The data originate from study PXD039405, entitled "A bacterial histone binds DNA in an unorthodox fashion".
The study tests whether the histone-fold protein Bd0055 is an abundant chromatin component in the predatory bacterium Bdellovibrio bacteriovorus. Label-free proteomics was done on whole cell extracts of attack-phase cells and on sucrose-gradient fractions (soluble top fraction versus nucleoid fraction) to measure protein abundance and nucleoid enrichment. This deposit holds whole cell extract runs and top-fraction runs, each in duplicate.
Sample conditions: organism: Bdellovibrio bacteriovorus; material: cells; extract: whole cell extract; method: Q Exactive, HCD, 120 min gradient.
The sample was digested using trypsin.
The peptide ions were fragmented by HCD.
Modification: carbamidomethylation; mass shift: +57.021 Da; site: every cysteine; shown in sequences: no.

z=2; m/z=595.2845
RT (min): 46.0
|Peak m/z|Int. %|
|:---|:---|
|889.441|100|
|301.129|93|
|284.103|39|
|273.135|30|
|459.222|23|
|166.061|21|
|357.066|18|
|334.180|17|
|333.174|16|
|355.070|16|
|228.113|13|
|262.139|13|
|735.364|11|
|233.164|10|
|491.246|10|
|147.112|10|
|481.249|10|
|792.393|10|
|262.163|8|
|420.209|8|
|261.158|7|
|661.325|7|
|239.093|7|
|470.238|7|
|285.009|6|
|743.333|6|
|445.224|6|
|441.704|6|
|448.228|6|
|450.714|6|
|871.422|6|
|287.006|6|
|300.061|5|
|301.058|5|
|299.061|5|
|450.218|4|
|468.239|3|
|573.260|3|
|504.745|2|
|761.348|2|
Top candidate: YHPGPFAGSEK - 0.99
Modifications: none
Elemental formula: C55H76N14O16
Theoretical neutral mass: 1188.5564 Da
Intensity explained: 50%
Bond coverage: 6 of 10
Source protein: Murein peptide amidase A (B9G79_10155, A0A1Z3N8U8)
Species: Bdellovibrio bacteriovorus
Peak assignments:
y1 147.112
a2 273.135
b2 301.129
y4 420.209
y9++ 445.224
int(PGPFA) 470.238
y5 491.246
y10-H2O++ 504.745
y7 735.364
y8 792.393
y9-H2O 871.422
y9 889.441